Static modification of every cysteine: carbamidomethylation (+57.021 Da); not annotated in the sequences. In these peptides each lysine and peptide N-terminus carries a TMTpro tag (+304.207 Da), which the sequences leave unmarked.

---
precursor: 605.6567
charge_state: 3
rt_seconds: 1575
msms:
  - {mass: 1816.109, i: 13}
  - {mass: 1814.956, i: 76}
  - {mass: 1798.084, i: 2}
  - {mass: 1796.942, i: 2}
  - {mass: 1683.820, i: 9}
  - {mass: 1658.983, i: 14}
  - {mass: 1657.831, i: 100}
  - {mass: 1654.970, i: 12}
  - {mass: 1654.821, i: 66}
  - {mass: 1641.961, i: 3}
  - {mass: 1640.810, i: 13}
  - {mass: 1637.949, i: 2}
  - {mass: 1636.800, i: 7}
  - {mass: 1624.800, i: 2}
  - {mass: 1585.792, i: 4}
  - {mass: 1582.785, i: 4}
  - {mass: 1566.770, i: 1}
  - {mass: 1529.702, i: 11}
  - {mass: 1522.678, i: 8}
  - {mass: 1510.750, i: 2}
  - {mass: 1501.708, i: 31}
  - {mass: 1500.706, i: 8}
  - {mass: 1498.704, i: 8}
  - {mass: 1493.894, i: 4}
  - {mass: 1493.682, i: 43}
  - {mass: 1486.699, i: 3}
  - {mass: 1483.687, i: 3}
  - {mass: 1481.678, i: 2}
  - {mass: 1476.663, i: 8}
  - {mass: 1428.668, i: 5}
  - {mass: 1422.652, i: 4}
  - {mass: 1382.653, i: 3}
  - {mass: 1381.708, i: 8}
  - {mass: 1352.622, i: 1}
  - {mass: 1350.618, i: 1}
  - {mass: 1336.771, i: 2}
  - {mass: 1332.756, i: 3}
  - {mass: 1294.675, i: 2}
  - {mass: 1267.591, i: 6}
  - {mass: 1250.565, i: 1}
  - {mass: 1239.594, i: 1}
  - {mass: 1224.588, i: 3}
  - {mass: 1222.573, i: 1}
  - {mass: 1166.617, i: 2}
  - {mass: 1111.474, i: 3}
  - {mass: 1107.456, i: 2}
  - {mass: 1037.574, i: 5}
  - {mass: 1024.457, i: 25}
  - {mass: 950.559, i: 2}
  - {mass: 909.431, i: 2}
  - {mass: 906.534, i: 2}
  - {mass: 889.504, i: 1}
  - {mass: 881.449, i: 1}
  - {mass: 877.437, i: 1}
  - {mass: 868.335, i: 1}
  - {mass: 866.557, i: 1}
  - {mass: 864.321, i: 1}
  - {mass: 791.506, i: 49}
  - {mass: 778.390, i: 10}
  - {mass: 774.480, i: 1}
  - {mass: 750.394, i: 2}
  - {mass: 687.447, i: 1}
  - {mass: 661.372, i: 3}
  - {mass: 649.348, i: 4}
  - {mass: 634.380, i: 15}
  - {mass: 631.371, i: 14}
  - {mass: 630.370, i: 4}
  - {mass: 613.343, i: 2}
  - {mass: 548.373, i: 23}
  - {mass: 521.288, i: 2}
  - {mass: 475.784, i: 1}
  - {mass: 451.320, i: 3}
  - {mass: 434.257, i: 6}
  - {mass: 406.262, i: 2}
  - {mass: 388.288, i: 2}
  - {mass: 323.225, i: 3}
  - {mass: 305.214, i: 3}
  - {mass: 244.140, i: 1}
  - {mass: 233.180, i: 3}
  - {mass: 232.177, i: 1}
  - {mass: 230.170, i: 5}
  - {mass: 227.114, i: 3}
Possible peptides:
- ESQEMDSRPK - 0.99
Mods: only the fixed ones | Formula: C63[13C]14H129N17[15N]4O26S | Precursor neutral mass: 1813.948 Da
Labelled peaks: 451.320 -> y1 +K, 548.373 -> y2 +P, 791.506 -> y4 +SR, 906.534 -> y5 +D, 1037.574 -> y6 +M, 1166.617 -> y7 +E, 1294.675 -> y8 +Q, 1381.708 -> y9 +S, 434.257 -> b1 +E, 521.288 -> b2 +S, 649.348 -> b3 +Q, 778.390 -> b4 +E, 909.431 -> b5 +M, 1024.457 -> b6 +D, 1267.591 -> b8 +SR, 687.447 -> y3-NH3, 774.480 -> y4-NH3, 889.504 -> y5-NH3, 1250.565 -> b8-NH3, 406.262 -> a1, 750.394 -> a4, 1239.594 -> a8, 1814.956 -> p, 305.214 -> whole tag

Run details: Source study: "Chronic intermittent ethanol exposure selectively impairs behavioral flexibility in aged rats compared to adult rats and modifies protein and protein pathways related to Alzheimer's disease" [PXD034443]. Organism(s): Rattus norvegicus. The protease used was trypsin. Acquisition instrument: Q Exactive HF.